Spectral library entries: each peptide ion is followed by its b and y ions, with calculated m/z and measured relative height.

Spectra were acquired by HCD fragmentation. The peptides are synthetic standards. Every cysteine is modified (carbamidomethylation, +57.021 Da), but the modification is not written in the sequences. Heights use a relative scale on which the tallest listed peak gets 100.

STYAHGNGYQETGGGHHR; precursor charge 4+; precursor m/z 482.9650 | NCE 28
175.119 11 y1
189.087 32 b2
253.633 4 y4^2
282.143 4 y5^2
310.654 22 y6^2
312.178 9 y2
361.178 35 y7^2
381.176 5 y10^3
425.699 24 y8^2
489.729 22 y9^2
502.891 39 y14^3
526.570 16 y15^3
563.280 8 y5
571.260 5 y10^2
580.924 100 y16^3
599.771 7 y11^2
614.607 24 y17^3
620.301 28 y6
656.792 5 y12^2
685.303 17 y13^2
721.349 19 y7
753.833 10 y14^2
788.332 7 b8
850.391 10 y8
951.396 6 b9

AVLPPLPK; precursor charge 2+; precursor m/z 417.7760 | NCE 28
147.113 13 y1
171.113 49 b2
244.166 40 y2
276.181 19 y5^2
284.197 8 b3
332.723 14 y6^2
357.250 2 y3
381.250 7 b4
454.302 36 y4
478.302 6 b5
551.355 100 y5
591.386 6 b6
664.439 50 y6

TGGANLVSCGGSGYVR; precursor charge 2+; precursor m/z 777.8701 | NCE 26
175.119 9 y1
216.098 11 b3
287.135 4 b4
401.178 6 b5
514.262 20 b6
613.330 13 b7
695.347 16 y7
855.378 17 y8
942.410 100 y9
1041.478 64 y10
1154.562 16 y11
1268.605 8 y12

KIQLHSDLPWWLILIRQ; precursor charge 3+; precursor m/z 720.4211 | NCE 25
147.076 100 y1
303.178 8 y2
416.262 17 y3
516.795 10 b9^2
529.346 25 y4
609.835 23 b10^2
612.866 12 y9^2
642.430 43 y5
702.875 43 b11^2
755.514 26 y6
759.417 47 b12^2
815.959 16 b13^2
822.447 9 b7
872.501 15 b14^2
929.043 4 b15^2
935.531 15 b8
941.593 14 y7
1224.725 5 y9

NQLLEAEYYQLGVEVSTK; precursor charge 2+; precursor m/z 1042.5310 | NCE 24
243.109 84 b2
248.160 11 y2
335.193 41 y3
356.193 100 b3
434.261 19 y4
469.277 35 b4
563.304 26 y5
598.320 21 b5
662.372 13 y6
669.357 21 b6
719.393 52 y7
798.399 20 b7
832.477 30 y8
960.536 28 y9
1123.599 55 y10
1252.584 12 b10
1286.663 45 y11
1415.705 43 y12
1486.742 56 y13
1615.785 47 y14
1728.869 26 y15
1841.953 14 y16

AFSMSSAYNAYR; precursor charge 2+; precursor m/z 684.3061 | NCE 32
175.119 8 y1
219.113 33 b2
306.145 31 b3
338.182 6 y2
409.219 6 y3
437.185 1 b4
466.217 1 y8^2
523.262 12 y4
611.249 1 b6
686.326 30 y5
757.363 27 y6
844.395 52 y7
931.427 100 y8
1062.467 30 y9
1149.499 72 y10
1296.568 1 y11

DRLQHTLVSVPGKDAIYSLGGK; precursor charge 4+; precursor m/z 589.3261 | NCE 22
147.113 8 y1
325.672 22 b5^2
376.196 71 b6^2
432.738 66 b7^2
477.940 19 b13^3
482.272 50 b8^2
513.278 10 b4
516.283 42 b14^3
525.788 28 b9^2
526.293 20 y10^2
539.962 36 b15^3
568.989 23 y17^3
575.322 56 b10^2
577.656 23 b16^3
603.330 100 y12^2
624.335 53 y6
650.337 26 b5
652.359 28 b12^2
652.864 25 y13^2
696.380 65 y14^2
716.407 12 b13^2
737.419 21 y7
745.914 68 y15^2
802.456 51 y16^2
808.456 21 y8
809.439 21 b15^2
852.980 21 y17^2
923.483 25 y9

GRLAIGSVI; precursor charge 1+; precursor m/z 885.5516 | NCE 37
214.130 100 b2
327.214 26 b3
398.251 46 b4
655.389 24 b7

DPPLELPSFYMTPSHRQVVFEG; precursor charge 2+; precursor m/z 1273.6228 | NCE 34
213.087 45 b2
310.140 63 b3
423.224 42 b4
552.266 92 b5
665.350 100 b6
762.403 5 b7
834.447 13 y7
849.435 3 b8
941.451 8 y16^2
971.506 6 y8
996.504 5 b9
998.983 7 b17^2
1058.538 3 y9
1155.591 40 y10
1159.567 4 b10
1216.109 4 y21^2
1256.638 12 y11
1387.679 8 y12